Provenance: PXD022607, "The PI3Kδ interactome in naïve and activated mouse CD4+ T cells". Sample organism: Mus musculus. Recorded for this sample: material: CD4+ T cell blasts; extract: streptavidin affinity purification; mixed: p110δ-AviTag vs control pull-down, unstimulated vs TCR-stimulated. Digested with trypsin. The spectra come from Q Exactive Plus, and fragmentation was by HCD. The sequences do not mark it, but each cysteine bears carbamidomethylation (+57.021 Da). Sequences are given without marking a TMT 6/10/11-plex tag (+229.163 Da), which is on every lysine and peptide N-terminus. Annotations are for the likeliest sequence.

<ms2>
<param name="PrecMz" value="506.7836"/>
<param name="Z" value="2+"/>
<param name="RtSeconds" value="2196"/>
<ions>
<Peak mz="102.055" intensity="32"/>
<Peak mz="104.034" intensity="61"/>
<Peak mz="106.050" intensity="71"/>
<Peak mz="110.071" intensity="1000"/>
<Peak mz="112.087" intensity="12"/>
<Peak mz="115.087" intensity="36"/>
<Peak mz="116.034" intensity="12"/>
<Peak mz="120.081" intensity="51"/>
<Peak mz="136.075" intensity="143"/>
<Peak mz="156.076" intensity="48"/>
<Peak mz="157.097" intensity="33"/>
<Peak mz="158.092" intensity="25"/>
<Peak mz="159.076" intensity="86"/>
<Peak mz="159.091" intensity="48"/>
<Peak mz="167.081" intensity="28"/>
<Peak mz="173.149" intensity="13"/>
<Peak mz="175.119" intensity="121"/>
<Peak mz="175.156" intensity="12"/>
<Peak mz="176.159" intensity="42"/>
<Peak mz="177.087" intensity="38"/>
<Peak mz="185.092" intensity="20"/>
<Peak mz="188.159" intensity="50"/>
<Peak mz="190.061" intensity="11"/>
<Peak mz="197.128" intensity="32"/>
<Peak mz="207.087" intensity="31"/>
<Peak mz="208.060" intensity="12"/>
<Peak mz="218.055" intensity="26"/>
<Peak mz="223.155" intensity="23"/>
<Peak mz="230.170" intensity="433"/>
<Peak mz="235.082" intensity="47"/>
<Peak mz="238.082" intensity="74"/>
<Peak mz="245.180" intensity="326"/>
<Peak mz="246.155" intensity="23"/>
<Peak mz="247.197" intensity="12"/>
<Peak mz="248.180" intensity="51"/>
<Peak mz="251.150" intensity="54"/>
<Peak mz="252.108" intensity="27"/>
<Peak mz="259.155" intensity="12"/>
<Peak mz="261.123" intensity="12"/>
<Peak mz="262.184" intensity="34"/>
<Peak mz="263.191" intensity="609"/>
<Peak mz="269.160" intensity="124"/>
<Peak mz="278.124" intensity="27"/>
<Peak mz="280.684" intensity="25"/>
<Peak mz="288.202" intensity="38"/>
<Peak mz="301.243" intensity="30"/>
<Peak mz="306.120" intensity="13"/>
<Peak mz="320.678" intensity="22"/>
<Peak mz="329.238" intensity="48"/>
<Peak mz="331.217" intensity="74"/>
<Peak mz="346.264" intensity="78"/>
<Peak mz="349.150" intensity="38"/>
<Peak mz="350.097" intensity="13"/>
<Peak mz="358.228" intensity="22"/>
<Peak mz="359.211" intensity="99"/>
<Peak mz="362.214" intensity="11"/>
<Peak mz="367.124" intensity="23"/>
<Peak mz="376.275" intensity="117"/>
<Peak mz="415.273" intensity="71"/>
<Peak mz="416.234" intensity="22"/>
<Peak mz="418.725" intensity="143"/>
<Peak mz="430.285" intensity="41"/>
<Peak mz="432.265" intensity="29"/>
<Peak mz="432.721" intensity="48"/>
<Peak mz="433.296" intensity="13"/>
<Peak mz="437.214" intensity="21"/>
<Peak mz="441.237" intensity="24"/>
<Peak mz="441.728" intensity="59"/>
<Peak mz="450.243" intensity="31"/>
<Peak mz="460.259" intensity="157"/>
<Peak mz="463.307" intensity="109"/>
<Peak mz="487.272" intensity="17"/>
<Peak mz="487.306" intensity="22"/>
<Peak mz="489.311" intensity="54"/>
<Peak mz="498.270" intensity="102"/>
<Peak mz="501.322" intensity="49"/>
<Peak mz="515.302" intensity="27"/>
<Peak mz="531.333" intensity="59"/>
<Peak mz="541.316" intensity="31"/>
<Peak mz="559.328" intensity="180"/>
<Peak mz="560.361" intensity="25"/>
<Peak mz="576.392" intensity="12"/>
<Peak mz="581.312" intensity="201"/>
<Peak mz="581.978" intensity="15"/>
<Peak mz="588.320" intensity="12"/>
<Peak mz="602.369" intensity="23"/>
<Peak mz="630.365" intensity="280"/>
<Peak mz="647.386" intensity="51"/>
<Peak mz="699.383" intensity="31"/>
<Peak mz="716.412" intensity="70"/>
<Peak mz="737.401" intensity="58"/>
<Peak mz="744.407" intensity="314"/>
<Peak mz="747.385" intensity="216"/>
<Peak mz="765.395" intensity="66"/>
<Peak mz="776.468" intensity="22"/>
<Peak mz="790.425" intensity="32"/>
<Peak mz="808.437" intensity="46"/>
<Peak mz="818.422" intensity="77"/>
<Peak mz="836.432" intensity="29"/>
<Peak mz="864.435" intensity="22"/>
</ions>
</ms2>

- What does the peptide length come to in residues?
  It has 7 residues.

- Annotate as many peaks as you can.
  102.055 → E immonium
110.071 → H immonium
230.170 → tag ion
251.150 → y2-H2O
269.160 → y2
331.217 → a1
359.211 → b1
432.265 → a2
432.721 → b6-NH3 2+
437.214 → y4-NH3
441.237 → b6 2+
460.259 → b2
498.270 → parent-NH3 2+
531.333 → a3
541.316 → b3-H2O
559.328 → b3
602.369 → a4
630.365 → b4
716.412 → a5
744.407 → b5
864.435 → b6-NH3

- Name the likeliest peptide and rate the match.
  ETVANHL (95%)